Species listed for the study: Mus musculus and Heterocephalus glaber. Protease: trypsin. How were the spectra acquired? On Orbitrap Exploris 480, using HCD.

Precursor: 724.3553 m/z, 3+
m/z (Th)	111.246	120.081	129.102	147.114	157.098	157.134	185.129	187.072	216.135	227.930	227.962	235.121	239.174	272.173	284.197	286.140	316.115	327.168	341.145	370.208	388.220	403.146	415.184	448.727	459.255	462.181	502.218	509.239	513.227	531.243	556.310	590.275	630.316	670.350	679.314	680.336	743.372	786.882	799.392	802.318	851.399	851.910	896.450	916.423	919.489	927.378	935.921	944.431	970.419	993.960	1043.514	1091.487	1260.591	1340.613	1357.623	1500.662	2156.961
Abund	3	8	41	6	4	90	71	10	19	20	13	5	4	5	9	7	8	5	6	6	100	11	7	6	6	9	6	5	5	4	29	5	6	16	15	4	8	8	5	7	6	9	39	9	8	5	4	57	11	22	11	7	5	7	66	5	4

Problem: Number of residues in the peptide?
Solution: 21 amino acid residues.

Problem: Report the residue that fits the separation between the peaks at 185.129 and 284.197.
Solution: The gap equals 99.068 and corresponds to valine (V), which has a residue mass of 99.068.

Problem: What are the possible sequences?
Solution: AIVGEESKPGC[Carbamidomethyl]FPENPAPGSK
How sure: 0.99
Also possible: -

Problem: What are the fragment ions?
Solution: 388.220 -> y4; 157.134 -> a2; 185.129 -> b2; 1357.623 -> y13; 944.431 -> y18++; 129.102 -> y1-H2O; 896.450 -> y9; 556.310 -> y6; 993.960 -> y19++; 216.135 -> y2-H2O; 670.350 -> y7; 679.314 -> y13++; 1043.514 -> y10; 403.146 -> internal GEES; 187.072 -> internal GE; 284.197 -> b3; 462.181 -> internal PGC[Carbamidomethyl]F; 743.372 -> y14++; 316.115 -> internal GEE; 120.081 -> immonium F; 786.882 -> y15++; 1340.613 -> y13-NH3; 415.184 -> internal VGEE; 286.140 -> internal VGE; 448.727 -> y9++; 851.399 -> y16++; 341.145 -> internal PEN; 147.114 -> y1; 459.255 -> y5; 370.208 -> y4-H2O; 799.392 -> y8; 327.168 -> y7-NH3++; 509.239 -> internal PENPA; 935.921 -> y18-NH3++; 157.098 -> internal VG

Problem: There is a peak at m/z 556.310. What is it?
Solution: The annotation at m/z 556.310 is y6, which stands for the last 6 residues (PAPGSK), charge 1+.